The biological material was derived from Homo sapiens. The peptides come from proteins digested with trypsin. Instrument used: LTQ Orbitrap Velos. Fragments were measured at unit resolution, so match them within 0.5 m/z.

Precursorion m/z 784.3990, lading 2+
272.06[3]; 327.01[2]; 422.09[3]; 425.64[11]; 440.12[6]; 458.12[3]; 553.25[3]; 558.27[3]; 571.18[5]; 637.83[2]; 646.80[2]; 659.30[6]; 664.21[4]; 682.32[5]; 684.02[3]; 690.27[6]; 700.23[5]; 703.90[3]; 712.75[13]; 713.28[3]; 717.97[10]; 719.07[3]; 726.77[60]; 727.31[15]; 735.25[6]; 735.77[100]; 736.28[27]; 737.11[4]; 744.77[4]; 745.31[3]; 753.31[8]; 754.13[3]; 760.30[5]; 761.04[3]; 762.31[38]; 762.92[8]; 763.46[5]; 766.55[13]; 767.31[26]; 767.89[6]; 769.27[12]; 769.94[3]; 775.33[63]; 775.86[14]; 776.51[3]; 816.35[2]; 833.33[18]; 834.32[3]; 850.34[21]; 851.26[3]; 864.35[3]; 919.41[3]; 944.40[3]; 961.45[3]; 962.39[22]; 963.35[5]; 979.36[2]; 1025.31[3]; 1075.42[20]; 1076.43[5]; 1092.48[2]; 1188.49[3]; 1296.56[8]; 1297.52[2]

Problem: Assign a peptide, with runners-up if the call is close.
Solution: STSSLLEACTFRRP, probability 99%

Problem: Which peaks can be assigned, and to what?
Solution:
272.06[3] [y2]; 327.01[2] [?]; 422.09[3] [?]; 425.64[11] [y7^2]; 440.12[6] [?]; 458.12[3] [b5-H2O]; 553.25[3] [?]; 558.27[3] [y4-NH3]; 571.18[5] [b6-H2O]; 637.83[2] [?]; 646.80[2] [y11^2]; 659.30[6] [y5-NH3]; 664.21[4] [?]; 682.32[5] [?]; 684.02[3] [?]; 690.27[6] [?]; 700.23[5] [b7-H2O]; 703.90[3] [?]; 712.75[13] [?]; 713.28[3] [?]; 717.97[10] [b13-H2O^2 or b7]; 719.07[3] [?]; 726.77[60] [b13^2]; 727.31[15] [?]; 735.25[6] [?]; 735.77[100] [?]; 736.28[27] [?]; 737.11[4] [?]; 744.77[4] [?]; 745.31[3] [?]; 753.31[8] [?]; 754.13[3] [?]; 760.30[5] [?]; 761.04[3] [?]; 762.31[38] [y6-NH3]; 762.92[8] [?]; 763.46[5] [?]; 766.55[13] [?]; 767.31[26] [?]; 767.89[6] [?]; 769.27[12] [?]; 769.94[3] [?]; 775.33[63] [p-H2O^2]; 775.86[14] [?]; 776.51[3] [?]; 816.35[2] [?]; 833.33[18] [y7-NH3]; 834.32[3] [y7-NH3 isotope]; 850.34[21] [y7]; 851.26[3] [y7 isotope]; 864.35[3] [a9]; 919.41[3] [?]; 944.40[3] [?]; 961.45[3] [y8-H2O]; 962.39[22] [y8-NH3]; 963.35[5] [y8-NH3 isotope]; 979.36[2] [y8]; 1025.31[3] [?]; 1075.42[20] [y9-NH3]; 1076.43[5] [y9-NH3 isotope]; 1092.48[2] [y9]; 1188.49[3] [y10-NH3]; 1296.56[8] [b12]; 1297.52[2] [b12 isotope]

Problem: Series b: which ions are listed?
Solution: b12 and b13.

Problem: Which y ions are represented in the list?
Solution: y2, y7, y8, y9 and y11.

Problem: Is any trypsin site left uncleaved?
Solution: The missed-cleavage count is 1, with no cut after R12.